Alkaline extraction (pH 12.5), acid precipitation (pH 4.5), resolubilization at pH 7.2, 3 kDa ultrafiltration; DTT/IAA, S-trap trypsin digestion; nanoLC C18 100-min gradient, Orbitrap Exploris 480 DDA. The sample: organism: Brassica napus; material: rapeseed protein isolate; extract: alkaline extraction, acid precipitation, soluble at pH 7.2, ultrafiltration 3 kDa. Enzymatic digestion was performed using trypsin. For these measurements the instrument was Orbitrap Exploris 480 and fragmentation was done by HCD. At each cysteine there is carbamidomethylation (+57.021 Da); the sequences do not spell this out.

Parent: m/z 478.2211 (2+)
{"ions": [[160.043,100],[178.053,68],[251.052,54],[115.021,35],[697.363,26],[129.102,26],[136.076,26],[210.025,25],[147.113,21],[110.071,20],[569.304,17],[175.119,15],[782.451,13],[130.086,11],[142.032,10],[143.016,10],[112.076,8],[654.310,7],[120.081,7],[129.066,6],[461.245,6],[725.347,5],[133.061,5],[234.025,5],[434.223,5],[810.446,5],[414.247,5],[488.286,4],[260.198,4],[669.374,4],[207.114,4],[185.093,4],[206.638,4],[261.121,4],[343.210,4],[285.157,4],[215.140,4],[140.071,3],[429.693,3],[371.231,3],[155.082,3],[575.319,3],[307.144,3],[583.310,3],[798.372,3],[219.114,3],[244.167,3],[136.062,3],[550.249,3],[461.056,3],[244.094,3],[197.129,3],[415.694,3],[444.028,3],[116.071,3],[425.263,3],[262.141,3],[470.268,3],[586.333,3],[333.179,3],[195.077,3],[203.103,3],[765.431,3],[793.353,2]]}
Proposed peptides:
* ETAGYTADK 90%
Modifications: none
Formula: C40H62N10O17
Calculated monoisotopic mass: 954.4294 Da
Error: -1.9 ppm
Share of listed intensity explained: 17%
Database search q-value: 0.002
Order not fixed by the main ion series: E1-T2, G4-Y5
Fragment matches: y(1)-H2O at 129.102, Imm-Y at 136.076, y(1) at 147.113, y(1)-NH3 at 130.086, y(6) at 654.310, y(7) at 725.347, y(4) at 434.223, y(2) at 262.141, y(3) at 333.179, a(2) at 203.103